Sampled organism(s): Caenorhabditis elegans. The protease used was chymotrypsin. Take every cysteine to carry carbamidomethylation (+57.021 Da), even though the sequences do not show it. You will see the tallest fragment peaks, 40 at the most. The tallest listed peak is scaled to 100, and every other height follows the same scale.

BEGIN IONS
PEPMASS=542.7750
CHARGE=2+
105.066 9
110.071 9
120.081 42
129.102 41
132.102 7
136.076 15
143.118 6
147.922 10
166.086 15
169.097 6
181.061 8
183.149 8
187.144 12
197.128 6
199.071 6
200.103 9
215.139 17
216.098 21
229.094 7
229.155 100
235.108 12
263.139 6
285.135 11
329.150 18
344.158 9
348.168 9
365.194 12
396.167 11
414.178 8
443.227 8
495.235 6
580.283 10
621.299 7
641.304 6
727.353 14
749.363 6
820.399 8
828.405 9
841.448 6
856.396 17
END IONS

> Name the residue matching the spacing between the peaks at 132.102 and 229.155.
For a gap of 97.053, the match is proline (P), with residue mass 97.053.

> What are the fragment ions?
132.10 is y(1), 229.16 is y(2), 216.10 is b(2), 344.16 is b(3), 443.23 is b(4), 580.28 is b(5), 727.35 is b(6), 856.40 is b(7), 199.07 is b(2)-NH3, 828.41 is a(7), 285.14 is int. HF, 365.19 is int. QVH, 396.17 is int. HFE-H2O, 414.18 is int. HFE, 110.07 is H immonium, 120.08 is F immonium

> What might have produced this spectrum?
- SQQVHFEPL (near certain)

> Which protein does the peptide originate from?
Dolichyl-diphosphooligosaccharide--protein glycosyltransferase subunit 2 (ostd-1, P91390), residues 163 to 171.

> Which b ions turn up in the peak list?
b2, b3, b4, b5, b6 and b7.

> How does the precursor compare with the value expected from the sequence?
Calculated m/z 542.7747 implies an error of +0.5 ppm.